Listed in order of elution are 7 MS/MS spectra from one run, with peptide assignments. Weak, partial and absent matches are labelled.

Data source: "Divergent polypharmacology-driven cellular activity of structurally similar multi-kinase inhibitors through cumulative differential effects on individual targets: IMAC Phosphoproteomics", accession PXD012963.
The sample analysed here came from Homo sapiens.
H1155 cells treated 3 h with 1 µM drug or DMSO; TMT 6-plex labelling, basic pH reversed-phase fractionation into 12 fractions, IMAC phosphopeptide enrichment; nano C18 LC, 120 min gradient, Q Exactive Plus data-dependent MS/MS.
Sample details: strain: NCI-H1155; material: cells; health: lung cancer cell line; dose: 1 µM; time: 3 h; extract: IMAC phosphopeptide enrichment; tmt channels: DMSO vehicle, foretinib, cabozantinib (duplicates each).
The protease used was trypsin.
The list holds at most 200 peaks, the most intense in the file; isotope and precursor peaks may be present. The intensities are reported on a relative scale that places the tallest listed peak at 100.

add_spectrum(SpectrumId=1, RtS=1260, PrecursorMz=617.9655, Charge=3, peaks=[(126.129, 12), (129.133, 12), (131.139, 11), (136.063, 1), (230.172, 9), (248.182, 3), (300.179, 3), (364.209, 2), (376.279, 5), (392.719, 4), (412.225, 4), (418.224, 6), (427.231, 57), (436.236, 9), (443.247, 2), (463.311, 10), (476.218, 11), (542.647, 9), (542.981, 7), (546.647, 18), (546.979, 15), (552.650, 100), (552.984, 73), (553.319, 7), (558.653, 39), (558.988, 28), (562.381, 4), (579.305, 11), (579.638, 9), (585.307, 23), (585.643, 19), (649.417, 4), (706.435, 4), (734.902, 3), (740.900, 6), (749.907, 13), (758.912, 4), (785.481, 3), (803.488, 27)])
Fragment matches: tag reporter = 126.13; tag reporter = 129.13; tag reporter = 131.14; cleaved tag = 230.17; b4-H3PO4²⁺ = 300.18; b5-H3PO4²⁺ = 364.21; y1 = 376.28; b6-H3PO4²⁺ = 392.72; b3-H3PO4 = 443.25; y2 = 463.31; b7-H3PO4²⁺ = 476.22; y3 = 562.38; precursor-H3PO4³⁺ = 585.31; precursor-H3PO4³⁺ iso1 = 585.64; y4 = 649.42; y5 = 706.44; y6-H2O = 785.48; y6 = 803.49
Top hit: [+229.1629]-GS[+79.9663]SRQGS[+79.9663]PGSVSK[+229.1629] (50%); else [+229.1629]-GSS[+79.9663]RQGS[+79.9663]PGSVSK[+229.1629] (45%)
The doubt is over which residue is modified.
Protein's organism: Homo sapiens

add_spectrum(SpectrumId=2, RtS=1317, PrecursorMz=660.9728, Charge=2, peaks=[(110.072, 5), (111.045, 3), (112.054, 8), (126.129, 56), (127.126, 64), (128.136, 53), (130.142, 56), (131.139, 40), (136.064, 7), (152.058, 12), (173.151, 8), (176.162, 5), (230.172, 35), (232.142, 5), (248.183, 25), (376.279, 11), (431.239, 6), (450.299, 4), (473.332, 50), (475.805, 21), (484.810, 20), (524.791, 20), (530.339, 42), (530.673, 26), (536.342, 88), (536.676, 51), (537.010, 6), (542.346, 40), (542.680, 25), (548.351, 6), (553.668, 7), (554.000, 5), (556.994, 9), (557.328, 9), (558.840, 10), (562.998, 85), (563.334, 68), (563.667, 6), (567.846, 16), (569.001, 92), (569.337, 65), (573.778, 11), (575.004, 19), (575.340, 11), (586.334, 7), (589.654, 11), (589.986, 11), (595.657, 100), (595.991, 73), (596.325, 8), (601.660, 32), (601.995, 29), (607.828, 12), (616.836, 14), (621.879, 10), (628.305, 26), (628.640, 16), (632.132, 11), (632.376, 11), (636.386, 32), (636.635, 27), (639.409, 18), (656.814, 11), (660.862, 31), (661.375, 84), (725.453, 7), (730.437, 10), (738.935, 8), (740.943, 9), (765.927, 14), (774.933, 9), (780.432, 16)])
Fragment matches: -
Top hit: not identified

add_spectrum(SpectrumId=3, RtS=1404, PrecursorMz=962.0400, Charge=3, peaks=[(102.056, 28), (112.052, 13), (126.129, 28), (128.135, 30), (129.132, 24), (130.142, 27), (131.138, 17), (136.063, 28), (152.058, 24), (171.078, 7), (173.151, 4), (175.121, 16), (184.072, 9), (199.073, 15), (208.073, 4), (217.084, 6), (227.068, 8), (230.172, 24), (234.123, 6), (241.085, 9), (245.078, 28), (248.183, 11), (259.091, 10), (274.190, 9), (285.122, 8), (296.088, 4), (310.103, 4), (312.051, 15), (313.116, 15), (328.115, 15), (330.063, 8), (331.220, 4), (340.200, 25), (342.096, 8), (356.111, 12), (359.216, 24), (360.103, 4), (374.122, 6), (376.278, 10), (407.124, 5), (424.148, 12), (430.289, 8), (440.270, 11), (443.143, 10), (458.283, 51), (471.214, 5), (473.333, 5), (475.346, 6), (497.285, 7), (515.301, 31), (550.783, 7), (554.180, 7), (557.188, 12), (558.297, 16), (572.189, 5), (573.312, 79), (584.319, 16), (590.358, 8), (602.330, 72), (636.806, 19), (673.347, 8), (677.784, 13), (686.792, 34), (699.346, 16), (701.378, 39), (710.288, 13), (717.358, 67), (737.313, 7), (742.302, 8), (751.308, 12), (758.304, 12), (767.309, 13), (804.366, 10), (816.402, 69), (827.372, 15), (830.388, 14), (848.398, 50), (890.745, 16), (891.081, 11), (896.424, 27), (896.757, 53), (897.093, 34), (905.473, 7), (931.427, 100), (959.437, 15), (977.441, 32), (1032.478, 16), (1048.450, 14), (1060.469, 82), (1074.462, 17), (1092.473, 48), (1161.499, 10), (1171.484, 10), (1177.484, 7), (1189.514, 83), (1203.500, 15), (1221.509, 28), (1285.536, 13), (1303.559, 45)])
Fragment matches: imm E = 102.06; tag reporter = 126.13; tag reporter = 128.14; tag reporter = 129.13; tag reporter = 130.14; tag reporter = 131.14; y1 = 175.12; cleaved tag = 230.17; y2 = 274.19; a1 = 331.22; int DEE-H2O = 356.11; b1 = 359.22; int DEE = 374.12; a2 = 430.29; b2-H2O = 440.27; b2 = 458.28; b3 = 573.31; b4 = 701.38; y13-H3PO4²⁺ = 742.30; b5 = 816.40; b6 = 931.43; a7 = 1032.48; b7 = 1060.47; b8 = 1189.51; b9-H2O = 1285.54; b9 = 1303.56
Top hit: [+229.1629]-EVDQDDEENSEEDEM[+15.9949]DS[+79.9663]GTMVR (70%); else [+229.1629]-EVDQDDEENS[+79.9663]EEDEM[+15.9949]DSGTMVR (15%); else [+229.1629]-EVDQDDEENSEEDEM[+15.9949]DSGT[+79.9663]MVR (5%); else [+229.1629]-EVDQDDEENS[+79.9663]EEDEMDSGTM[+15.9949]VR (5%)
The doubt is over which residue is modified.
Protein's organism: Homo sapiens

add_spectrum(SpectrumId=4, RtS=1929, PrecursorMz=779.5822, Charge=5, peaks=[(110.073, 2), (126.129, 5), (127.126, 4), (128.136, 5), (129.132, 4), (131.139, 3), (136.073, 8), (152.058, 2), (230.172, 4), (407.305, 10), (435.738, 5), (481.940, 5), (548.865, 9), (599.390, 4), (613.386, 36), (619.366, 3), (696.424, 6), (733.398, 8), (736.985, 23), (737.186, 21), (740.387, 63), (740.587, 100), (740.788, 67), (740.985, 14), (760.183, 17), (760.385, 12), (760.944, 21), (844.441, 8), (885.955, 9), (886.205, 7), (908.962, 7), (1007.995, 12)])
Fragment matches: imm H = 110.07; tag reporter = 126.13; tag reporter = 127.13; tag reporter = 128.14; tag reporter = 129.13; tag reporter = 131.14; cleaved tag = 230.17; b3²⁺ = 407.31; y5²⁺ = 435.74; y8³⁺ = 481.94; b6²⁺ = 548.87; b7²⁺ = 613.39; y3 = 619.37; b9-H3PO4²⁺ = 696.42; b10-H3PO4²⁺ = 760.94; y10²⁺ = 844.44; y11²⁺ = 908.96; y13-H3PO4²⁺ = 1008.00
Top hit: [+229.1629]-LLK[+229.1629]PGEEPS[+79.9663]EYT[+79.9663]DEEDTK[+229.1629]DHNK[+229.1629]QD (75%); else [+229.1629]-LLK[+229.1629]PGEEPS[+79.9663]EYTDEEDT[+79.9663]K[+229.1629]DHNK[+229.1629]QD (10%); else [+229.1629]-LLK[+229.1629]PGEEPS[+79.9663]EY[+79.9663]TDEEDTK[+229.1629]DHNK[+229.1629]QD (5%)
The doubt is over which residue is modified.
Protein's organism: Homo sapiens

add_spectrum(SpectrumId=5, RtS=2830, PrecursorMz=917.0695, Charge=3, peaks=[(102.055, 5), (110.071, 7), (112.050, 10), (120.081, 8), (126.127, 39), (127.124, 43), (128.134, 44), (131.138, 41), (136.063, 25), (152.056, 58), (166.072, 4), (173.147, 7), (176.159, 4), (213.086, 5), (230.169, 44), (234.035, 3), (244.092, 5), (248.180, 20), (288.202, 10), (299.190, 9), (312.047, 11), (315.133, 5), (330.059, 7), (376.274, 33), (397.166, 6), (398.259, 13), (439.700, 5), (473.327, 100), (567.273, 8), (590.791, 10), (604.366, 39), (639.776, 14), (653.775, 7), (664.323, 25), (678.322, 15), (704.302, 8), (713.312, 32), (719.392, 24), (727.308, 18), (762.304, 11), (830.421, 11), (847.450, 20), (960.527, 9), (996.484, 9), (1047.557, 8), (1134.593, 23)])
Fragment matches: imm E = 102.06; imm F = 120.08; tag reporter = 126.13; tag reporter = 127.12; tag reporter = 128.13; tag reporter = 131.14; cleaved tag = 230.17; int QD = 244.09; y1 = 376.27; b1 = 397.17; b2-H3PO4 = 398.26; y2 = 473.33; b3 = 567.27; y3 = 604.37; y4 = 719.39; y5-NH3 = 830.42; y5 = 847.45; y6 = 960.53; y7 = 1047.56; y8 = 1134.59
Top hit: [+229.1629]-S[+79.9663]VAS[+79.9663]NQSEM[+15.9949]EFSSLQDMPK[+229.1629] (90%); else [+229.1629]-S[+79.9663]VASNQS[+79.9663]EM[+15.9949]EFSSLQDMPK[+229.1629] (5%)
The doubt is over which residue is modified.
PTMs: a TMT 6/10/11-plex tag on the N-terminus, phosphorylation on S1, phosphorylation on S4, oxidation on M9 and a TMT 6/10/11-plex tag on K19; Formula: C103[13C]8H181N25[15N]2O45P2S2; Protein's organism: Homo sapiens; Order taken from the database: V2-A3, S4-F11

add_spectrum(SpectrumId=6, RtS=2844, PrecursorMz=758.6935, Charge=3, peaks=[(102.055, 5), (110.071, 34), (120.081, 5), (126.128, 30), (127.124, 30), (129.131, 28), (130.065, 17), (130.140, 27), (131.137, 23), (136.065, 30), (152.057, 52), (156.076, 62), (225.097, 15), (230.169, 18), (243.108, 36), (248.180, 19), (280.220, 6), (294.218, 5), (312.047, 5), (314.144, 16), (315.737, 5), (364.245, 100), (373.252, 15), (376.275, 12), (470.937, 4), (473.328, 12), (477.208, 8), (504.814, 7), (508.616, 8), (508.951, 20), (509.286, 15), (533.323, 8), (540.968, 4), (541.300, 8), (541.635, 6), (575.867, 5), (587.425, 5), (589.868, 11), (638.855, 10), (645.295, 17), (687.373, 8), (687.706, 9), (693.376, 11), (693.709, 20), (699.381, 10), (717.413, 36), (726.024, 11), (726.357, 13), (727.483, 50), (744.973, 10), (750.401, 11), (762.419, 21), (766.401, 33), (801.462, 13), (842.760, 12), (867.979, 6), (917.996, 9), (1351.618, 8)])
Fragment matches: imm H = 110.07; tag reporter = 126.13; tag reporter = 127.12; tag reporter = 129.13; tag reporter = 130.14; tag reporter = 131.14; y1 = 156.08; y2-H2O = 225.10; cleaved tag = 230.17; y2 = 243.11; b1²⁺ = 294.22; y3 = 314.14; b3-H3PO4²⁺ = 364.25; y4 = 477.21; b6-H3PO4²⁺ = 504.81; b7-H3PO4²⁺ = 533.32; b1 = 587.43; b8-H3PO4²⁺ = 589.87; b8²⁺ = 638.86; y6 = 645.30; b3-H3PO4 = 727.48; b10-H3PO4²⁺ = 766.40
Top hit: [+229.1629]-K[+229.1629]AS[+79.9663]PPSGLWS[+79.9663]PAYASH (98%)
PTMs: a TMT 6/10/11-plex tag on the N-terminus, a TMT 6/10/11-plex tag on K1, phosphorylation on S3 and phosphorylation on S10; Formula: C92[13C]8H152N22[15N]2O32P2; Protein's organism: Homo sapiens; Order taken from the database: A2-L8, W9-S10, P11-A12

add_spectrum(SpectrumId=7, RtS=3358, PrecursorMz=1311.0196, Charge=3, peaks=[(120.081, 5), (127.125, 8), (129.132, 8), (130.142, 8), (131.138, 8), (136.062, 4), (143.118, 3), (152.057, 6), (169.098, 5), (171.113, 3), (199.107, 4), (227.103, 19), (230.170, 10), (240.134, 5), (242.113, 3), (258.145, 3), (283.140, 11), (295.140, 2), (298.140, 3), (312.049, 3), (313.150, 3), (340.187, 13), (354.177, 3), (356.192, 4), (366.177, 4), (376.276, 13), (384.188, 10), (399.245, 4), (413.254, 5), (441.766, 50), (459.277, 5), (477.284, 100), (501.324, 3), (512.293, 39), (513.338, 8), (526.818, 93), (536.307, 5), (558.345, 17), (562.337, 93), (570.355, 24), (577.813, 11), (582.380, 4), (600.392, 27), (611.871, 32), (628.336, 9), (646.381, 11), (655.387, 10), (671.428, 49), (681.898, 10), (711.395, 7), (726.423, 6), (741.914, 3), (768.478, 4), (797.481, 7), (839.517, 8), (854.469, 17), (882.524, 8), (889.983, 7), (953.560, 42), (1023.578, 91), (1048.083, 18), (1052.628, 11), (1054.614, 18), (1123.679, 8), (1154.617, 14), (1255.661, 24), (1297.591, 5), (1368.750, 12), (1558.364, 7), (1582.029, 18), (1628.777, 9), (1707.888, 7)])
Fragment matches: -
Top hit: unknown